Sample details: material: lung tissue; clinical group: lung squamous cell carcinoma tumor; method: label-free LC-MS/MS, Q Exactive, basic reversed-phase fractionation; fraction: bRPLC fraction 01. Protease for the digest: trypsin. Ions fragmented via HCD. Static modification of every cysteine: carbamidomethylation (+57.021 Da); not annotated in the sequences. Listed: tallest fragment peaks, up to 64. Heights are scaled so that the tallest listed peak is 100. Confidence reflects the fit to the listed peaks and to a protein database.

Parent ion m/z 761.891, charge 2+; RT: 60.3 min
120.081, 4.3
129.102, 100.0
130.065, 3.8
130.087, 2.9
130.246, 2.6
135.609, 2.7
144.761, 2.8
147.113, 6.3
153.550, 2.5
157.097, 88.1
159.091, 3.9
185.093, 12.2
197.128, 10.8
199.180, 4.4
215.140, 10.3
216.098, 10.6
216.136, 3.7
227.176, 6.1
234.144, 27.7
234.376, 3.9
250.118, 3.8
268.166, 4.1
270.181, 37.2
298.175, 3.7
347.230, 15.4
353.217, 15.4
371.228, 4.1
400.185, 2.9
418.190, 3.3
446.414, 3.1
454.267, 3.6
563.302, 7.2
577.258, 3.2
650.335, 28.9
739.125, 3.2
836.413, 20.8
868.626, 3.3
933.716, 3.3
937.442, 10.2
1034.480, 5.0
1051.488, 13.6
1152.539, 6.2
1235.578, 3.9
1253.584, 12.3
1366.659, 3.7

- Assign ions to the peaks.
  147.113,y(1) +K
234.144,y(2) +S
347.230,y(3) +L
563.302,y(5) +SE
650.335,y(6) +S
836.413,y(7) +W
1051.488,y(9) +NT
1152.539,y(10) +T
1253.584,y(11) +T
1366.659,y(12) +L
157.097,b(1) +(carb)-I
270.181,b(2) +L
371.228,b(3) +T
130.087,y(1)-NH3
216.136,y(2)-H2O
1034.480,y(9)-NH3
1235.578,y(11)-H2O
353.217,b(3)-H2O
454.267,b(4)-H2O
129.102,a(1)
197.128,internal LT-H2O
215.140,internal LT
216.098,internal TN
418.190,internal TTNT
159.091,Imm-W

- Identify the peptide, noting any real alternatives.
  (carb)-ILTTNTWSSELSK - 99%

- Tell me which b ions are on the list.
  b1, b2 and b3.

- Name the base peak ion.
  The identity of the m/z 129.102 peak is a(1): the first residue (I), charge 1+, minus CO.